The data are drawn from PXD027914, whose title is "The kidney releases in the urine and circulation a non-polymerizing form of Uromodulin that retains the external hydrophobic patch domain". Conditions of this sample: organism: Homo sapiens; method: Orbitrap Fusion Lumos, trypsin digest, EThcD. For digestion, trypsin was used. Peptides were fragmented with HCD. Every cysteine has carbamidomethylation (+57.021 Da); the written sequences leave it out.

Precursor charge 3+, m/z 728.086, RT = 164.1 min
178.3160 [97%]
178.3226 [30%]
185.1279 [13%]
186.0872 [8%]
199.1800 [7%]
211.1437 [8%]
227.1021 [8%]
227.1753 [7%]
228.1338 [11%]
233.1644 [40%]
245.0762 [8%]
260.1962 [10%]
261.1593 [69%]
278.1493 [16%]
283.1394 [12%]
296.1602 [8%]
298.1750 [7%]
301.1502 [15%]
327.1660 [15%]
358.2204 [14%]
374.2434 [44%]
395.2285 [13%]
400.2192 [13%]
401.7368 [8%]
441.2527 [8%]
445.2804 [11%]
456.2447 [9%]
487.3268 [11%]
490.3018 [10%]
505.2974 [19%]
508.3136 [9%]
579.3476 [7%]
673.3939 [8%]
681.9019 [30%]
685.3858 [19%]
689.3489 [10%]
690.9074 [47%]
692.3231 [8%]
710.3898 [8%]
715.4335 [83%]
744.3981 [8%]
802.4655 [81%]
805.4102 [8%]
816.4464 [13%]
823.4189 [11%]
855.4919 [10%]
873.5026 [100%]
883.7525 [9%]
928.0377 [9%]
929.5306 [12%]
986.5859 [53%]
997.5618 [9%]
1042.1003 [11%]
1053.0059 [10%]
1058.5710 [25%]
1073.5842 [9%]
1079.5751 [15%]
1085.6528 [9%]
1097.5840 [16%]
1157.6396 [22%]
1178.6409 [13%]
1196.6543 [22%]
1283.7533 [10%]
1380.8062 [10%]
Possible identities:
1. LFLLADEPPTVIASPLSSALK (prob. 99%)
Chemical formula: C102H168N22O30 | Calculated mass: 2181.2297 Da | Matched intensity: 67% | Cleavages seen: 13 of 20 | Precursor neutral mass: 2181.236 Da
What each peak is:
178.3160 [97%] ?
178.3226 [30%] ?
185.1279 [13%] int. LA
186.0872 [8%] ?
199.1800 [7%] int. LL-CO
211.1437 [8%] int. PL
227.1021 [8%] int. EP
227.1753 [7%] int. LL
228.1338 [11%] ?
233.1644 [40%] a2
245.0762 [8%] int. DE
260.1962 [10%] y2
261.1593 [69%] b2
278.1493 [16%] int. PPT-H2O
283.1394 [12%] ?
296.1602 [8%] int. PPT
298.1750 [7%] int. PTV
301.1502 [15%] ?
327.1660 [15%] ?
358.2204 [14%] y7^2
374.2434 [44%] b3
395.2285 [13%] int. PPTV
400.2192 [13%] ?
401.7368 [8%] y8^2
441.2527 [8%] ?
445.2804 [11%] int. FLLA
456.2447 [9%] int. PLSSA
487.3268 [11%] b4
490.3018 [10%] ?
505.2974 [19%] y5
508.3136 [9%] int. PPTVI
579.3476 [7%] int. PPTVIA
673.3939 [8%] b6
681.9019 [30%] y14-H2O^2
685.3858 [19%] ?
689.3489 [10%] ?
690.9074 [47%] y14^2
692.3231 [8%] ?
710.3898 [8%] ?
715.4335 [83%] y7
744.3981 [8%] ?
802.4655 [81%] y8
805.4102 [8%] ?
816.4464 [13%] ?
823.4189 [11%] ?
855.4919 [10%] y9-H2O
873.5026 [100%] y9
883.7525 [9%] ?
928.0377 [9%] ?
929.5306 [12%] ?
986.5859 [53%] y10
997.5618 [9%] ?
1042.1003 [11%] ?
1053.0059 [10%] ?
1058.5710 [25%] ?
1073.5842 [9%] ?
1079.5751 [15%] b10-H2O
1085.6528 [9%] y11
1097.5840 [16%] b10
1157.6396 [22%] ?
1178.6409 [13%] b11-H2O
1196.6543 [22%] b11
1283.7533 [10%] y13
1380.8062 [10%] y14